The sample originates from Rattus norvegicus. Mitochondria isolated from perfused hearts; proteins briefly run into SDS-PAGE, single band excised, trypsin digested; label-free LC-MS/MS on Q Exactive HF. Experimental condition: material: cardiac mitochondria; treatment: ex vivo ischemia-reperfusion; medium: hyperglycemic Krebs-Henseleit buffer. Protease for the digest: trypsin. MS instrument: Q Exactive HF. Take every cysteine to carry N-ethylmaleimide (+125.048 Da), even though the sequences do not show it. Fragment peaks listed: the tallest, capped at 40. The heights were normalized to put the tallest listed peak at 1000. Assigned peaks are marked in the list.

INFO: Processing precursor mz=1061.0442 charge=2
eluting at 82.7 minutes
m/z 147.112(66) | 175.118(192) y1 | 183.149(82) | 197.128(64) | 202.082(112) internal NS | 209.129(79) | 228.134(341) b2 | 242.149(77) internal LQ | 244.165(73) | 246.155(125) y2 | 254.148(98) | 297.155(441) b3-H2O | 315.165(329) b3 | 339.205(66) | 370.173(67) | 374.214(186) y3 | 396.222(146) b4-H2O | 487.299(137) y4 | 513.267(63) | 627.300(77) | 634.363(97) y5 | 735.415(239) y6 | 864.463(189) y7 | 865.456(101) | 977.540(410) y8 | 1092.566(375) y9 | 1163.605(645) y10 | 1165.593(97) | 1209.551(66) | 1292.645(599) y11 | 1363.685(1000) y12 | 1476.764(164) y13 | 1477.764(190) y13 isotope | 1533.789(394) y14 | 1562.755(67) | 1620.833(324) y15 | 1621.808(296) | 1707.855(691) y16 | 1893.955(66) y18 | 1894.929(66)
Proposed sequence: INSVSSGLAEADLETFLQAR (prob. 0.99)
Mods: none | Chemical formula: C91H149N25O33 | Monoisotopic mass: 2120.0750 Da | Mass error: -0.5 ppm | Matched intensity: 84% | Bonds covered: 18 of 19 | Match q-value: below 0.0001 | Source protein: Citramalyl-CoA lyase, mitochondrial (Clybl, Q5I0K3) | Location: 106-125 | Taxon: Rattus norvegicus | Order not fixed by the main ion series: I1-N2